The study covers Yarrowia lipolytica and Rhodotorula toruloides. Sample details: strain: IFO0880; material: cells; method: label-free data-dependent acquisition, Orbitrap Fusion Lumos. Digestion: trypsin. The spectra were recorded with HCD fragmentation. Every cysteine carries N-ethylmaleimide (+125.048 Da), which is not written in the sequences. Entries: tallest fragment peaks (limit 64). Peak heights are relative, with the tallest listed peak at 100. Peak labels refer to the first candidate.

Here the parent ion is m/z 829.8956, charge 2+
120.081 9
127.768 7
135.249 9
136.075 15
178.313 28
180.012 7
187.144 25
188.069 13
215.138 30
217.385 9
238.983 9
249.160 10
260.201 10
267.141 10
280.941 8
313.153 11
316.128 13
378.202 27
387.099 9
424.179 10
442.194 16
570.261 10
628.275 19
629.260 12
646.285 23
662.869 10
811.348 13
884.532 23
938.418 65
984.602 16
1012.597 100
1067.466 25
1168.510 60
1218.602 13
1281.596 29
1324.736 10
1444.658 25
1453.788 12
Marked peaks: 120.081 is Imm-F, 136.075 is Imm-Y, 187.144 is a2, 215.138 is b2, 378.202 is b3, 938.418 is y7, 1067.466 is y8, 1168.510 is y9, 1281.596 is y10, 1444.658 is y11
Best hit: TLYITEPACGFYR, probability 90%
Mods: only the fixed ones | Molecular formula: C77H111N17O22S | Monoisotopic mass: 1657.7810 Da | Cleavages seen: 5 of 12 | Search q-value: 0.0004